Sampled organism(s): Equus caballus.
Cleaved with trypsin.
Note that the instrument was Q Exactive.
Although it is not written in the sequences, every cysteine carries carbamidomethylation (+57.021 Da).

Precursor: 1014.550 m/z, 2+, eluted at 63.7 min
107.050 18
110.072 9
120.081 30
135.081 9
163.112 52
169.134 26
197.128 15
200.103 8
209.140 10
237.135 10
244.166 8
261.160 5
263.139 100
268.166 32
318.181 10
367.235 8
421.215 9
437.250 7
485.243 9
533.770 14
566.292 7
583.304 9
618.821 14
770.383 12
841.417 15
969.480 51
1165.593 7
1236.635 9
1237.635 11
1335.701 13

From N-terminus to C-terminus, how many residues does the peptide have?
Residues: 19.

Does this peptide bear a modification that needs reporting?
No, none.

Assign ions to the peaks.
- 263.14: y2 +PF
- 237.14: b2 +HV
- 437.25: b4 +SL
- 566.29: b5 +E
- 770.38: b7 +GF
- 841.42: b8 +A
- 969.48: b9 +Q
- 485.24: b9^2
- 533.77: b10^2 +P
- 1165.59: b11 +V
- 583.30: b11^2
- 1236.64: b12 +A
- 618.82: b12^2
- 1335.70: b13 +V
- 209.14: a2
- 169.13: int(PV-28)
- 197.13: int(PV)
- 200.10: int(AQ)
- 261.16: int(FL)
- 268.17: int(PVA)
- 318.18: int(AVF)
- 367.24: int(PVAV)
- 110.07: imm(H)
- 120.08: imm(F)
- 1237.64: b12+i

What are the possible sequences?
HVSLEGFAQPVAVFLGIPF - high, 99%

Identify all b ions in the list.
b2, b4, b5, b7, b8, b9, b10, b11, b12 and b13.

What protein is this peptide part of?
Carboxylic ester hydrolase (LOC100050685, A0A9L0SFT5), residues 38 to 56.

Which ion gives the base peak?
The signal at m/z 263.139 is annotated y2: the last 2 residues (PF), charge 1+.

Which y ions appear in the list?
y2.